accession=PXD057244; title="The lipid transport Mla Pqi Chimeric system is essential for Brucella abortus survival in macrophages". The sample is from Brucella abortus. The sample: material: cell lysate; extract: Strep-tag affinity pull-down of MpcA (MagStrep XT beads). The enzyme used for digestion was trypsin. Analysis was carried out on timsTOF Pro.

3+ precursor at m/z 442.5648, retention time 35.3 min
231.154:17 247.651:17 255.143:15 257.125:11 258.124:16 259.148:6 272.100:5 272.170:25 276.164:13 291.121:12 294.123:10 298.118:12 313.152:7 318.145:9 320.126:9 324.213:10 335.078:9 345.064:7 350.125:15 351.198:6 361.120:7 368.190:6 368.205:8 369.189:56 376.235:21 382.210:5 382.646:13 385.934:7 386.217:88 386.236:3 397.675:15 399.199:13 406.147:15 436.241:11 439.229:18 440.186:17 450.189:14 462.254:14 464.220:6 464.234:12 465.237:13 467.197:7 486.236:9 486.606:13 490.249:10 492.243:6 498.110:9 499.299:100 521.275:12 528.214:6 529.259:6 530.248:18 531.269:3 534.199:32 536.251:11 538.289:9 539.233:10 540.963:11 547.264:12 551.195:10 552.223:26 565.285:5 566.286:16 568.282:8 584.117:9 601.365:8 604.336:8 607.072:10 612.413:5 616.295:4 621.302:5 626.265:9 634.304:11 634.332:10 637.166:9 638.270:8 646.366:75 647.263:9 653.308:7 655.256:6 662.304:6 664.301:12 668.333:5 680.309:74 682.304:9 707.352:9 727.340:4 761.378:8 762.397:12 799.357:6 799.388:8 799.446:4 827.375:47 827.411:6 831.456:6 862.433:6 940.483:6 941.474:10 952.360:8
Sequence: KFGMTDFINPR - 90%
Chemical formula: C60H92N16O16S
Calculated monoisotopic mass: 1324.6598 Da
Bond coverage: 6 of 10
Taxon: Brucella abortus
Measured neutral mass: 1324.673 Da
Order taken from the database: K1-M4, P10-R11
What each peak is: 255.143 = y2-NH3, 259.148 = b2-NH3, 272.170 = y2, 368.205 = y3-H2O, 369.189 = y3-NH3, 386.217 = y3, 436.241 = a4, 464.234 = b4, 499.299 = y4, 547.264 = b5-H2O, 565.285 = b5, 646.366 = y5, 662.304 = b6-H2O, 680.309 = b6, 827.375 = b7, 862.433 = y7